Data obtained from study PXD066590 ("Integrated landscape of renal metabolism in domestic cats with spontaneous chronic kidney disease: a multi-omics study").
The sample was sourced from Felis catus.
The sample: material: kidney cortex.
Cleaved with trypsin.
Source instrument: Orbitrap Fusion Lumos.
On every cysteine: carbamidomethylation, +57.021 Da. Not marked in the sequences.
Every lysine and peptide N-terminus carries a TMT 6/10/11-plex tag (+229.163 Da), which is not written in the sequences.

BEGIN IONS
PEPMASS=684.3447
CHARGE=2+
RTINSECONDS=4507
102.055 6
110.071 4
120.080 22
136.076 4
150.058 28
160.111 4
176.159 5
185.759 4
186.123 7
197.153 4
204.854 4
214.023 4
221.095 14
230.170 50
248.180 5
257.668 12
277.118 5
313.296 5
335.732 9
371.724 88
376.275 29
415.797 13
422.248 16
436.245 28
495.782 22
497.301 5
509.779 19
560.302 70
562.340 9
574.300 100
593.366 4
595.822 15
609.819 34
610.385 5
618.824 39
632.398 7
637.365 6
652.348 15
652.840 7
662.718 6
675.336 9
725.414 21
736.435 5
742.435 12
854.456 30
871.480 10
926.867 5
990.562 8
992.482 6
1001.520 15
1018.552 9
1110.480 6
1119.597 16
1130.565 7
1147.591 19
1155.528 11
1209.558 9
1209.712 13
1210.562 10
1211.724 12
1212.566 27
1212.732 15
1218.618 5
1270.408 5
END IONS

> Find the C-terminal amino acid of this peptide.
M (methionine).

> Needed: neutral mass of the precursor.
M = (m/z − 1.00728) × 2 = 1366.675 Da.

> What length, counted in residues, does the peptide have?
It has 9 residues.

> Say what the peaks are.
y(1) 150.058
y(2) 221.095
b(4) 742.435
b(4)^2+ 371.724
b(5) 871.480
b(5)^2+ 436.245
b(6) 1018.552
b(6)^2+ 509.779
b(7) 1147.591
b(7)^2+ 574.300
b(8)^2+ 609.819
b(2)-NH3 497.301
b(3)-NH3 610.385
b(4)-NH3 725.414
b(5)-NH3 854.456
b(6)-NH3 1001.520
b(7)-NH3 1130.565
a(7) 1119.597
prec-H2O^2+ 675.336
int EF 277.118
imm(E) 102.055
imm(F) 120.080
tag ion 230.170

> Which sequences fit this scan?
- QRIDEFEAM	near certain, 99%

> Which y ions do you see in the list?
y1 and y2.

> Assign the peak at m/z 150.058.
m/z: 150.058 | Ion: y(1) | Description: the last residue (M), charge 1+

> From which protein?
FERM domain-containing protein (RDX, A0ABI7XKC6), residues 575 to 583; number of other genes with the same peptide: 1.